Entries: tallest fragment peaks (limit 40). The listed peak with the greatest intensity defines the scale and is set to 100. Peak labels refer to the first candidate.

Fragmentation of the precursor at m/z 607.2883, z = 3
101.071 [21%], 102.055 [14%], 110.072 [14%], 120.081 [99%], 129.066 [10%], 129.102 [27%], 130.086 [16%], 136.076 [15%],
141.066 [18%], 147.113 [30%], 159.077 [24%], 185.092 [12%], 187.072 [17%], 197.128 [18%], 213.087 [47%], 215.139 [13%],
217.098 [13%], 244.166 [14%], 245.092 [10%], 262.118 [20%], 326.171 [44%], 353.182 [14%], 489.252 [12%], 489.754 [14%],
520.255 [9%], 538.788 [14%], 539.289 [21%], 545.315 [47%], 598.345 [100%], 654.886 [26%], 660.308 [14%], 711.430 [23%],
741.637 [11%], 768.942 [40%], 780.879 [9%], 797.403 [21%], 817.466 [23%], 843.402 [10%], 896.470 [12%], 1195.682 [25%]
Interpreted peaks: 147.113 [y1], 797.403 [y6], 896.470 [y7], 262.118 [b2], 129.102 [y1-H2O], 130.086 [y1-NH3], 326.171 [y5-NH3²⁺], 245.092 [b2-NH3], 101.071 [Q immonium], 102.055 [E immonium], 120.081 [F immonium]
Ranked matches:
1. FNFNGDTQVEMSFRK: 90%
Elemental formula: C80H118N22O25S | Calculated mass: 1818.8359 Da | Precursor mass error: +3.9 ppm | Cleavages seen: 4 of 14 | Protein: Sorbin and SH3 domain-containing protein 1 (Sorbs1, Q62417)

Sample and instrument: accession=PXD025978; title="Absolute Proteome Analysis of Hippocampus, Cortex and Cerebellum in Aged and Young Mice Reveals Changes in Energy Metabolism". The specimen is from Mus musculus. Experimental condition: strain: C57BL/10J; extract: SDS lysate, MED FASP LysC and trypsin digest. Protease: trypsin. Precursors were fragmented using HCD; instrument: Q Exactive HF.